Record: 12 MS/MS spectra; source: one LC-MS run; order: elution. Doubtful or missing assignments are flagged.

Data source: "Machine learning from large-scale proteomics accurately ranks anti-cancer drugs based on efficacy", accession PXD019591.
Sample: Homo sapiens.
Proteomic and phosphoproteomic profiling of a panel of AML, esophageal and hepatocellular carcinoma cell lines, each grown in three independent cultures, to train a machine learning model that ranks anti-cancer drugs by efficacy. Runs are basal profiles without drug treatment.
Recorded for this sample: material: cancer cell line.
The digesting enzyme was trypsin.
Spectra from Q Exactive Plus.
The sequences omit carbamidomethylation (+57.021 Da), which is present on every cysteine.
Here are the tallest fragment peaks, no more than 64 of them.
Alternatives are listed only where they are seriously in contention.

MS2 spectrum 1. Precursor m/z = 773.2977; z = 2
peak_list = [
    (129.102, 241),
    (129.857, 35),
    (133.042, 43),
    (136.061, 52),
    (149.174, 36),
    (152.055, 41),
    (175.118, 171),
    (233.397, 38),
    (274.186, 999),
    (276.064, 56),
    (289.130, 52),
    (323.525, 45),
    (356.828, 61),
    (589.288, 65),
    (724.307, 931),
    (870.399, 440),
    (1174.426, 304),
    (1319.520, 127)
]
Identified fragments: 175.12 y1 +R, 274.19 y2 +V, 589.29 y5 +AED, 289.13 b2 +KC, 870.40 y8-H3PO4, 1319.52 y12-H3PO4, 1174.43 b11-H3PO4, 724.31 p-H3PO4(2+), 276.06 int CD, 133.04 imm(C(cam))
Peptide: KCDSSPDS[+79.9663]AEDVR
Confidence in the match: strong
Explained intensity: 85%

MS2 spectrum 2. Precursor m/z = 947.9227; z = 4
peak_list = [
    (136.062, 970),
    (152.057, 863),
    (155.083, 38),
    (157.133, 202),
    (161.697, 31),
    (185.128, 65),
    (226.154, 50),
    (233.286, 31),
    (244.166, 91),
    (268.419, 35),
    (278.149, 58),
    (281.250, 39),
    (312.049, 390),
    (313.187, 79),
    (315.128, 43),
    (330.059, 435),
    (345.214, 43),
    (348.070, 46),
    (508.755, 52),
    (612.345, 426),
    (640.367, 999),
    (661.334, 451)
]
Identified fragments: 244.17 y2 +PK, 345.21 y3 +T, 640.37 y6 +PPT, 185.13 b2 +AL, 313.19 b3 +Q, 226.15 y2-H2O, 157.13 a2, 315.13 int QAD
Peptide: ALQADSPHSSSGMSEVHSPGEHSGQSQGPPT[+79.9663]PPTTPK as its M+1 isotope
Confidence in the match: very weak
Other contenders: ALQADSPHSSSGMSEVHS[+79.9663]PGEHSGQSQGPPTPPTTPK as its M+1 isotope, very weak; ALQADS[+79.9663]PHSSSGMSEVHSPGEHSGQSQGPPTPPTTPK as its M+1 isotope, very weak; ALQADSPHSSSGMSEVHSPGEHSGQS[+79.9663]QGPPTPPTTPK as its M+1 isotope, very weak

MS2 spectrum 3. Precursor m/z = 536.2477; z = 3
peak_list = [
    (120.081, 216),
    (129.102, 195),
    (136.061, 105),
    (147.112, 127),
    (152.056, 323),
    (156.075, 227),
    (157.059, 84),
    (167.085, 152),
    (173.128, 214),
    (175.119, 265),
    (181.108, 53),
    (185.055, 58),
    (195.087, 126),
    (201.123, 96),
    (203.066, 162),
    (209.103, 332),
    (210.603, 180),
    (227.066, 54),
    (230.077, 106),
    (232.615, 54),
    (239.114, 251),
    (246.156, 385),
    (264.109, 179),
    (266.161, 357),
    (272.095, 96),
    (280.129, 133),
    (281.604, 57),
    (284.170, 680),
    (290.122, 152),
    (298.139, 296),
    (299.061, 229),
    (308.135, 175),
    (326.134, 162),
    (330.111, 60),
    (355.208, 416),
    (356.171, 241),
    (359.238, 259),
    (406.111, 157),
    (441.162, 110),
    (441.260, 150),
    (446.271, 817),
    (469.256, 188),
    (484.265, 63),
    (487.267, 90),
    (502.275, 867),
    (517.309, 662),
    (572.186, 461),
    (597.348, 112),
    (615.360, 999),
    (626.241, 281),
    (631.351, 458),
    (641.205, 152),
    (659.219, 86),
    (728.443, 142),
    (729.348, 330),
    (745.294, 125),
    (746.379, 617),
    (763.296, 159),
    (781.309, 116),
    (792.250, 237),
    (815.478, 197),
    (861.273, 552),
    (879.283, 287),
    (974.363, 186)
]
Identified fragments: 147.11 y1 +K, 284.17 y2 +H, 355.21 y3 +A, 502.28 y4 +F, 615.36 y5 +L, 728.44 y6 +L, 815.48 y7 +S, 239.11 b2 +HT, 406.11 b3 +S[+79.9663], 792.25 b7, 879.28 b8 +S, 129.10 y1-H2O, 266.16 y2-H2O, 484.27 y4-H2O, 308.14 b3-H3PO4, 572.19 b5-H2O, 659.22 b6-H2O, 330.11 b6-H2O(2+), 781.31 b8-H3PO4, 861.27 b8-H2O, 974.36 b9-H2O, 356.17 int FAH, 469.26 int LFAH, 120.08 imm(F)
Peptide: HTS[+79.9663]PSSDSLLFAHK
Confidence in the match: strong
Other contenders: HT[+79.9663]SPSSDSLLFAHK, very weak
Explained intensity: 46%
Species: Homo sapiens

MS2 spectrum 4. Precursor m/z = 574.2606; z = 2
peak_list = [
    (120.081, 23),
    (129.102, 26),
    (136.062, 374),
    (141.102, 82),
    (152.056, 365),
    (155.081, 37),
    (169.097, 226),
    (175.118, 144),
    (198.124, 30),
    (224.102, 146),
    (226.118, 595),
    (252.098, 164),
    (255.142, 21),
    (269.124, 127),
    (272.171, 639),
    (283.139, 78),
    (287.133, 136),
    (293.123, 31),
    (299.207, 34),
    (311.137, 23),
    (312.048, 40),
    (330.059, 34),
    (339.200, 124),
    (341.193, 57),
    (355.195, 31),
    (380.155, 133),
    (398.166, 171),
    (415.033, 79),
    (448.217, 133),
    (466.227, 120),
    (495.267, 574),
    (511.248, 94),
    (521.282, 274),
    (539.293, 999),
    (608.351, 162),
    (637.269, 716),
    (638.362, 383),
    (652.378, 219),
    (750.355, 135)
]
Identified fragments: 175.12 y1 +R, 272.17 y2 +P, 637.27 y5 +PTS[+79.9663], 750.36 y6 +L, 398.17 b4, 511.25 b5 +L, 255.14 y2-NH3, 341.19 y3-H3PO4, 539.29 y5-H3PO4, 652.38 y6-H3PO4, 252.10 b3-H2O, 380.16 b4-H2O, 155.08 int GP, 198.12 int PQ-CO, 226.12 int PQ, 283.14 int GPQ, 339.20 int PQL
Peptide: DGPQLPTS[+79.9663]PR
Confidence in the match: moderate

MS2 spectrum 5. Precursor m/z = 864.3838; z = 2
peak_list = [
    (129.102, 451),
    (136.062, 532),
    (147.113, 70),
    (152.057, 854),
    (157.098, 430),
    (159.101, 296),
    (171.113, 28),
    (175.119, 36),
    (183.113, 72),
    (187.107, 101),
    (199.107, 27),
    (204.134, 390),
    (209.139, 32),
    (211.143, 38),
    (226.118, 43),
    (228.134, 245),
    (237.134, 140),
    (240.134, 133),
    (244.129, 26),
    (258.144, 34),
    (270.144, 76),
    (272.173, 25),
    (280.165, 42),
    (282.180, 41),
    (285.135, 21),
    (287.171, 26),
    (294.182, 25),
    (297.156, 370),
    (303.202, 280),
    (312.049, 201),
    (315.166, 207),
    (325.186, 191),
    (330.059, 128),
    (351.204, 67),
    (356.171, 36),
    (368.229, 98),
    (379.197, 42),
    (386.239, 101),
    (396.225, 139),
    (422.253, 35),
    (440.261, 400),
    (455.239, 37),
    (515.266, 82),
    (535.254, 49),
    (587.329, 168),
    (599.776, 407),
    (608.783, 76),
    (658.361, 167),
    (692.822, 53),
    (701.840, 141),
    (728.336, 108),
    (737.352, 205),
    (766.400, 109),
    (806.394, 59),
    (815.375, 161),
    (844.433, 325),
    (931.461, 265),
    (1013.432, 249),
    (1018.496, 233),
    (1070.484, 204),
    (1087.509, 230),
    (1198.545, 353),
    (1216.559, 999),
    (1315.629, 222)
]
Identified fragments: 147.11 y1 +K, 204.13 y2 +G, 303.20 y3 +V, 440.26 y4 +H, 587.33 y5 +F, 658.36 y6 +A, 844.43 y8 +GE, 931.46 y9 +S, 1018.50 y10 +S, 157.10 b2 +GV, 228.13 b3 +A, 315.17 b4 +S, 187.11 y2-NH3, 422.25 y4-H2O, 1087.51 y11-H3PO4, 1216.56 y12-H3PO4, 608.78 y12-H3PO4(2+), 1315.63 y13-H3PO4, 737.35 y15-H3PO4(2+), 297.16 b4-H2O, 396.23 b5-H2O, 129.10 a2, 287.17 a4, 171.11 int VA, 209.14 int HV-CO, 237.13 int HV, 240.13 int VAS-H2O, 258.14 int VAS, 285.14 int FH, 356.17 int AFH, 455.24 int AFHV
Peptide: GVASVES[+79.9663]SSGEAFHVGK
Confidence in the match: very strong
Explained intensity: 57%
Species: Bos taurus

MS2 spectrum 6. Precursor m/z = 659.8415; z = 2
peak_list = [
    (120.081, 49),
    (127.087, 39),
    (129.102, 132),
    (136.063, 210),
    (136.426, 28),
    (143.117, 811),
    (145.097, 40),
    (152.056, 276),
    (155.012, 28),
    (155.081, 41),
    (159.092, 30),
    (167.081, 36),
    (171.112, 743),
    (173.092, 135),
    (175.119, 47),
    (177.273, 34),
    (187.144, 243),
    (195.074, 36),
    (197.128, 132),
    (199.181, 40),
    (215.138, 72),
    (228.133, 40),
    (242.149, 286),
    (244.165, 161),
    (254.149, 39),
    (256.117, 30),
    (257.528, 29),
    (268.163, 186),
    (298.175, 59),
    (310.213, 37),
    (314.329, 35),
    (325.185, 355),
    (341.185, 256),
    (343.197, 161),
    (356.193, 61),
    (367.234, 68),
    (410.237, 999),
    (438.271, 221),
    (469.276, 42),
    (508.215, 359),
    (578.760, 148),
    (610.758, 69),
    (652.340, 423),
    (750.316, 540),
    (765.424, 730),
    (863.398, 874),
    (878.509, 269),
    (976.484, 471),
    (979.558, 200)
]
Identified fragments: nothing assigned
Peptide: none found

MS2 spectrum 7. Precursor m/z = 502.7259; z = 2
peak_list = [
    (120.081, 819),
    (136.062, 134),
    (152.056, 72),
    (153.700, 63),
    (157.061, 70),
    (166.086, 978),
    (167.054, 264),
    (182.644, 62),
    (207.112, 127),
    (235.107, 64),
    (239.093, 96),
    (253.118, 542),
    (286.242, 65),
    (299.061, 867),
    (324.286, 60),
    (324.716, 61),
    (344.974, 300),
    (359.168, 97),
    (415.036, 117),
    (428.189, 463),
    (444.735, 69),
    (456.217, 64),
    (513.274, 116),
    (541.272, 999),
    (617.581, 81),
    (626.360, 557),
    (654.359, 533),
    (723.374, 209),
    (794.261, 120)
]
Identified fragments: 166.09 y1 +F, 253.12 y2 +S, 359.17 b3 +RSD, 235.11 y2-H2O, 428.19 b4-H3PO4, 541.27 b5-H3PO4, 654.36 b6-H3PO4, 120.08 imm(F)
Peptide: RSDS[+79.9663]LLSF
Confidence in the match: strong
Explained intensity: 56%
Species: Homo sapiens

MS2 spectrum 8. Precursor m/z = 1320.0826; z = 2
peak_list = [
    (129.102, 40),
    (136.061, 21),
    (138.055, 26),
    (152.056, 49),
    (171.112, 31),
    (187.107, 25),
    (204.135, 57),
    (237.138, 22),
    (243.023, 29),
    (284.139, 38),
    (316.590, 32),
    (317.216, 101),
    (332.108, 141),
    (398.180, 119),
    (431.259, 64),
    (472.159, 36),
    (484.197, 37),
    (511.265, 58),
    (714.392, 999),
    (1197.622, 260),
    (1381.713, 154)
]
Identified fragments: 204.14 y2 +GK, 317.22 y3 +L, 431.26 y4 +N, 714.39 y6 +PW, 1197.62 y11, 1381.71 y13 +PS, 171.11 b2 +AV, 129.10 y1-H2O, 187.11 y2-NH3, 484.20 b5-H3PO4, 284.14 int PW, 398.18 int PWN, 511.27 int LPWN
Peptide: AVS[+79.9663]EDVSN[+0.9840]GSSGSPSPGDTLPWNLGK
Confidence in the match: very weak
Other contenders: AVSEDVSNGSSGS[+79.9663]PSPGDTLPWNLGK as its M+1 isotope, very weak; AVS[+79.9663]EDVSNGSSGSPSPGDTLPWNLGK as its M+1 isotope, very weak; AVSEDVSNGSS[+79.9663]GSPSPGDTLPWNLGK as its M+1 isotope, very weak

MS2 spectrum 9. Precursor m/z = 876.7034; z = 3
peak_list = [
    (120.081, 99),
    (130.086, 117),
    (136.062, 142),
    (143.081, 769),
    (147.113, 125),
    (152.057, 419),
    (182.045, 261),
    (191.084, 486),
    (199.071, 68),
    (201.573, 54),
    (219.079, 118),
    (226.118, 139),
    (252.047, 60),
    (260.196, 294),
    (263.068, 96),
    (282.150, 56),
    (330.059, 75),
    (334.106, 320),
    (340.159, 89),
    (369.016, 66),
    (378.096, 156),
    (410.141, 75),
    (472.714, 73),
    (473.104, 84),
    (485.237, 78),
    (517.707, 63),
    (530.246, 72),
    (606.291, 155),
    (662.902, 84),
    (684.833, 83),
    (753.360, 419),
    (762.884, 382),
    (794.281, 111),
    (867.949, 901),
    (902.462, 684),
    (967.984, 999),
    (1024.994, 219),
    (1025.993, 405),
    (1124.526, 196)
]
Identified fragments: 147.11 y1 +K, 260.20 y2 +L, 606.29 y5 +GCE, 753.36 y6 +F, 684.83 y11(2+), 762.88 y12(2+) +R, 867.95 y14(2+) +PL, 219.08 b2 +SM, 334.11 b3 +D, 130.09 y1-NH3, 902.46 y15-H3PO4(2+), 967.98 y16-H3PO4(2+), 191.08 a2, 226.12 int PQ, 263.07 int DM[+15.9949], 340.16 int PQN, 378.10 int DM[+15.9949]D, 120.08 imm(F)
Peptide: SMDM[+15.9949]DMS[+79.9663]PLRPQNYLFGCELK
Confidence in the match: strong
Other contenders: SMDMDM[+15.9949]S[+79.9663]PLRPQNYLFGCELK, very weak
Explained intensity: 62%
Species: Homo sapiens

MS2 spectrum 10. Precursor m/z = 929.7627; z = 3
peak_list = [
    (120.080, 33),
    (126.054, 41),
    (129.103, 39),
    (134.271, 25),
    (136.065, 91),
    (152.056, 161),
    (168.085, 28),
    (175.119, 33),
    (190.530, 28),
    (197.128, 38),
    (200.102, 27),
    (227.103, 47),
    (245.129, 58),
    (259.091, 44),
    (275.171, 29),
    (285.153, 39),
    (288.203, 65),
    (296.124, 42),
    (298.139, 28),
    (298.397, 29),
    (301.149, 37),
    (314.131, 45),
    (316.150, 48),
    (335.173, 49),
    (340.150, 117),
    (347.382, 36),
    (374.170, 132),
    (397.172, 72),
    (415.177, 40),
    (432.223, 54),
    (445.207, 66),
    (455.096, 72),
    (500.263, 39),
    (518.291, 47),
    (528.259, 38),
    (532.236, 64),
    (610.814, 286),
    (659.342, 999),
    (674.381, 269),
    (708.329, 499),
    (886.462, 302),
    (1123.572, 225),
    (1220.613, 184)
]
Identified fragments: 175.12 y1 +R, 288.20 y2 +I, 518.29 y4 +TE, 674.38 y6 +GV, 886.46 y8 +PD, 708.33 y13(2+), 259.09 b2 +EE, 415.18 b4 +VG, 528.26 b5 +L, 1123.57 y11-H3PO4, 1220.61 y12-H3PO4, 610.81 y12-H3PO4(2+), 659.34 y13-H3PO4(2+), 340.15 b3-H2O, 397.17 b4-H2O, 227.10 int PE, 245.13 int PF, 296.12 int SPE-H2O, 314.13 int SPE, 374.17 int PFE, 445.21 int PFEA, 532.24 int PFEAS, 120.08 imm(F)
Peptide: EEVGLPFEASPESPPPAS[+79.9663]PDGVTEIR
Confidence in the match: strong
Explained intensity: 80%
Species: Homo sapiens

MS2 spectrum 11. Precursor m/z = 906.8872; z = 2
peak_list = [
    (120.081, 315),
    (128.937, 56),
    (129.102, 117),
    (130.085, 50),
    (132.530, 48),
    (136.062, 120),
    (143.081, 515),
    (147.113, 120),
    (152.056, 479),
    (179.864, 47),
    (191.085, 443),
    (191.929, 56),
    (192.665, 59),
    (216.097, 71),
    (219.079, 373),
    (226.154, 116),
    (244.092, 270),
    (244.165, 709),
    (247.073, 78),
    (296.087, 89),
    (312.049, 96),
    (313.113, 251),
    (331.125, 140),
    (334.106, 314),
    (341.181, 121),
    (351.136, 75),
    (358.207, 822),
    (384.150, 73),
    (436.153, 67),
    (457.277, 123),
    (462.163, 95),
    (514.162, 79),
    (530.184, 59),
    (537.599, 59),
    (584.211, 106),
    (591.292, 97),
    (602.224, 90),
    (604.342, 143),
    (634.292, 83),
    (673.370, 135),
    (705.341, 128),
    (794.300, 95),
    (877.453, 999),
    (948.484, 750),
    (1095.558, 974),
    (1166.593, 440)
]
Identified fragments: 147.11 y1 +K, 244.17 y2 +P, 358.21 y3 +N, 457.28 y4 +V, 604.34 y5 +F, 219.08 b2 +SM, 334.11 b3 +D, 462.16 b4 +Q, 129.10 y1-H2O, 130.09 y1-NH3, 226.15 y2-H2O, 341.18 y3-NH3, 673.37 y6-H3PO4, 877.45 y8-H3PO4, 948.48 y9-H3PO4, 1095.56 y10-H3PO4, 1166.59 y11-H3PO4, 602.22 b6-H2O, 191.09 a2, 216.10 int QS, 244.09 int DQ, 247.07 int MD, 313.11 int DQS-H2O, 331.13 int DQS, 120.08 imm(F)
Peptide: SMDQSAFAGFS[+79.9663]FVNPK
Confidence in the match: very strong
Explained intensity: 76%
Species: Homo sapiens

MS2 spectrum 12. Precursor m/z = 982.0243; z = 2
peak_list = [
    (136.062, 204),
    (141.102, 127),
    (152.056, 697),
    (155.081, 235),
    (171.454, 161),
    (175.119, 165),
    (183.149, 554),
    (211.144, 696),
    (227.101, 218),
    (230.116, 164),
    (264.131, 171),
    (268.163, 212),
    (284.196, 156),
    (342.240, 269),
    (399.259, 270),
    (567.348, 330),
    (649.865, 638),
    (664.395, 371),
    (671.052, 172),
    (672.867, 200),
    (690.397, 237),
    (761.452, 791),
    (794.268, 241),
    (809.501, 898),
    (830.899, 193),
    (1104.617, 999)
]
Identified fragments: 342.24 y3 +PLL, 399.26 y4 +G, 567.35 y6 +PA, 664.40 y7 +P, 761.45 y8 +P, 284.20 b3 +GLL, 809.50 b8, 1104.62 b11-H3PO4, 649.87 b13-H3PO4(2+), 155.08 int GP, 183.15 int PL-CO, 211.14 int PL, 227.10 int PE, 268.16 int GPL
Peptide: GLLAQGLRPES[+79.9663]PPPAGPLL
Confidence in the match: strong
Explained intensity: 71%
Species: Homo sapiens